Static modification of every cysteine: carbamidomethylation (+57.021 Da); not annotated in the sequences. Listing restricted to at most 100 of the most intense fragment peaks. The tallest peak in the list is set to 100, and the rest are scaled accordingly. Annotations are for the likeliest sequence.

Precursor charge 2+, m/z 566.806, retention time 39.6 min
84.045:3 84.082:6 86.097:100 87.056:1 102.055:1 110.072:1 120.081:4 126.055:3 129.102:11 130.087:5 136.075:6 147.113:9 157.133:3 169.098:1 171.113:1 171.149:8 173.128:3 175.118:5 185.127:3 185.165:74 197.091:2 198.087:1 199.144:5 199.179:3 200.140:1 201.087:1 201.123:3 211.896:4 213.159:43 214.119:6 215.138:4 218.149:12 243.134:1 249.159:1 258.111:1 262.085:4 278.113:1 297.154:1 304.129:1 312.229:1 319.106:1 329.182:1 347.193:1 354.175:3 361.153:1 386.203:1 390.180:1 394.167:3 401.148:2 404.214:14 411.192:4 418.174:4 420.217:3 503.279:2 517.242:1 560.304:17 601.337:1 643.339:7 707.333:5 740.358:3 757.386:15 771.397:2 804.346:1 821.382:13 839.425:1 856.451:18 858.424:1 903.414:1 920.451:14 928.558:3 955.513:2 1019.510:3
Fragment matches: imm. E-18 at 84.045, imm. K-17 at 84.082, imm. L/I at 86.097, imm. N at 87.056, imm. E at 102.055, y1-18 at 129.102, y1-17 at 130.087, y1 at 147.113, int VV-28 at 171.149, a2 at 185.165, int VV at 199.144, y2-18 at 200.140, int EA at 201.087, y2-17 at 201.123, b2 at 213.159, int VN at 214.119, y2 at 218.149, int GEA at 258.111, int NM[+15.9949] at 262.085, int M[+15.9949]GV at 304.129, b3 at 312.229, int NM[+15.9949]G at 319.106, y3-18 at 329.182, y3 at 347.193, y7^2 at 354.175, int VNM[+15.9949] at 361.153, y4-18 at 386.203, y4 at 404.214, y8^2 at 411.192, int VNM[+15.9949]G at 418.174, y5 at 503.279, y6 at 560.304, y7-64 at 643.339, y7 at 707.333, y8-64 at 757.386, y8-17 at 804.346, y8 at 821.382, y9-64 at 856.451, y9-17 at 903.414, y9 at 920.451, y10-64 at 955.513, y10 at 1019.510
Peptide: IVVNM[+15.9949]GVGEAK (confident, 99%)
Mods: oxidation on M5; Elemental formula: C48H85N13O16S; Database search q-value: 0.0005

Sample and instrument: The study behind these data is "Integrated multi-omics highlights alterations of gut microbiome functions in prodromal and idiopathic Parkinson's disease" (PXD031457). Experimental condition: organism: human gut metagenome; material: feces. Digest: trypsin. MS/MS acquired on Q Exactive HF.